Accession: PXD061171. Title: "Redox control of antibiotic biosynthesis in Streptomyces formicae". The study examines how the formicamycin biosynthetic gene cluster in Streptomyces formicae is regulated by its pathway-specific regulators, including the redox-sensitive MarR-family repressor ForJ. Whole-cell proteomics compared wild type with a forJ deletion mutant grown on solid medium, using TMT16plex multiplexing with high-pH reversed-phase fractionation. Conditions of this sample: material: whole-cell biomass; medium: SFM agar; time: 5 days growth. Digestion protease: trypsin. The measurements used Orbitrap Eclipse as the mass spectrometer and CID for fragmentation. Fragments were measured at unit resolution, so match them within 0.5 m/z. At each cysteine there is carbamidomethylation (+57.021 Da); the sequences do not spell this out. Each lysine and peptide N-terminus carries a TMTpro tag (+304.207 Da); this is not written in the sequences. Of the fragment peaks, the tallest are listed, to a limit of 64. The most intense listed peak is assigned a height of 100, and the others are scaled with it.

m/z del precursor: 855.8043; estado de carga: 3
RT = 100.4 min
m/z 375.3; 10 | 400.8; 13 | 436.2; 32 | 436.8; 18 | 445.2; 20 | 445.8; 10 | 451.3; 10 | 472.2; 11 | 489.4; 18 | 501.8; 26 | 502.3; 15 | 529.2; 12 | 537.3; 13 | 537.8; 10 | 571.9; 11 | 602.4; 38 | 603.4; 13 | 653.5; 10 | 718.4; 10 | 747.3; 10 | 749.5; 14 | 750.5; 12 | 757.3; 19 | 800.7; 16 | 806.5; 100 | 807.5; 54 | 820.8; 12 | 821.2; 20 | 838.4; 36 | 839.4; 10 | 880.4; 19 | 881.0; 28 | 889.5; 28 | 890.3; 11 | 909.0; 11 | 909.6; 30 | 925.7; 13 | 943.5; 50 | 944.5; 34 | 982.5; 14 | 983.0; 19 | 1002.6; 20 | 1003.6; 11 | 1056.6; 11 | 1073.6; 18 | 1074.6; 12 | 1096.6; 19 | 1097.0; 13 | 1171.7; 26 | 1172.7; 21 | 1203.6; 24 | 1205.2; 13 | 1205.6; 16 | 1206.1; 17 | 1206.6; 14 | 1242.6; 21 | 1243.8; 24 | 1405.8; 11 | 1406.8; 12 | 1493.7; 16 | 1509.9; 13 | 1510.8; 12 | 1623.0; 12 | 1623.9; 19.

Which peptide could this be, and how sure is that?
LAIDTALASYADLHGFGAVSLR, almost certain

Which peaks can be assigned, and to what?
y3: 375.3
b2: 489.4
y6 or b3: 602.4
y14^2+: 747.3
y7: 749.5
y8: 806.5
y8 isotope: 807.5
b14^2+: 880.4
b6: 889.5
b6 isotope: 890.3
b15^2+: 909.0
y9: 943.5
y9 isotope: 944.5
y19^2+ or b16^2+: 982.5
b7: 1002.6
b7 isotope: 1003.6
y10: 1056.6
b8: 1073.6
b19^2+: 1096.6
y11: 1171.7
y11 isotope: 1172.7
y12: 1242.6
y13: 1405.8
y13 isotope: 1406.8
b12: 1509.9
b12 isotope: 1510.8
b13: 1623.0

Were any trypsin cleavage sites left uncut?
Missed cleavages: none.

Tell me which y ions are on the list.
y3, y7, y8, y9, y10, y11, y12, y13 and y14.